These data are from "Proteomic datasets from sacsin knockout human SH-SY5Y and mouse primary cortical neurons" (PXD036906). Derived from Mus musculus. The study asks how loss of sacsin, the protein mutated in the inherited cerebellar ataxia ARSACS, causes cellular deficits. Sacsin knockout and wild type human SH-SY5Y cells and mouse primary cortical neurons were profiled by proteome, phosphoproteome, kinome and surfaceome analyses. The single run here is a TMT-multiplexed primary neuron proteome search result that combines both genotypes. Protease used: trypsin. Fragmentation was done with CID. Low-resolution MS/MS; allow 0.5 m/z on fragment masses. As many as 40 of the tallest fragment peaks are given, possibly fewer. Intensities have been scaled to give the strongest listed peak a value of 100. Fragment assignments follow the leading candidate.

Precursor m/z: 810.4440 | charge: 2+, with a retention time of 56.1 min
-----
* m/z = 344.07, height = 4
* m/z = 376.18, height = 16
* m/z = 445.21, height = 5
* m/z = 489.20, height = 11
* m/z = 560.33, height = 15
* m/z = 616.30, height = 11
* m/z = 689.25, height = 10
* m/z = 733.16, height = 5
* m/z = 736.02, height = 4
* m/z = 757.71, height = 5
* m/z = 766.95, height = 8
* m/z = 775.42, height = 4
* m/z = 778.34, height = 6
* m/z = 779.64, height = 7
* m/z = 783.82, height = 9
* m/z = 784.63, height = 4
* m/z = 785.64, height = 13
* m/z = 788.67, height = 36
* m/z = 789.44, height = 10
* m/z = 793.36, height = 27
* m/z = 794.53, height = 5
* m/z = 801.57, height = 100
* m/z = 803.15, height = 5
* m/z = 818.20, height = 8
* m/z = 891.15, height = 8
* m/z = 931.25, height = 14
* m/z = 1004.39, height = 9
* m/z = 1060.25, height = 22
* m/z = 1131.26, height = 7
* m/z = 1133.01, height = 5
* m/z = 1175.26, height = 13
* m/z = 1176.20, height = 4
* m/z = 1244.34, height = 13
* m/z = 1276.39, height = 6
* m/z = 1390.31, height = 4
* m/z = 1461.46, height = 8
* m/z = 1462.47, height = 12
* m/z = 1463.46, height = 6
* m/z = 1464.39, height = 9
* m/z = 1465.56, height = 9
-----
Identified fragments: 376.18: y1, 489.20: y2, 560.33: y3, 689.25: y4, 818.20: y5, 1004.39: y6, 1175.26: y8, 1276.39: y9, 344.07: b1, 445.21: b2, 616.30: b4, 931.25: b6, 1060.25: b7, 1131.26: b8, 1244.34: b9, 801.57: prec-H2O 2+, 1176.20: y8 isotope
Ranked matches:
- (tmt)-NTGNWEEALK(tmt) (confidence 0.99)
Mods: a TMT 6/10/11-plex tag on the N-terminus and a TMT 6/10/11-plex tag on K10
Theoretical neutral mass: 1618.8721 Da
Intensity explained: 56%
Bonds covered: 8 of 9
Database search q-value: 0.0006
Precursor neutral mass: 1618.873 Da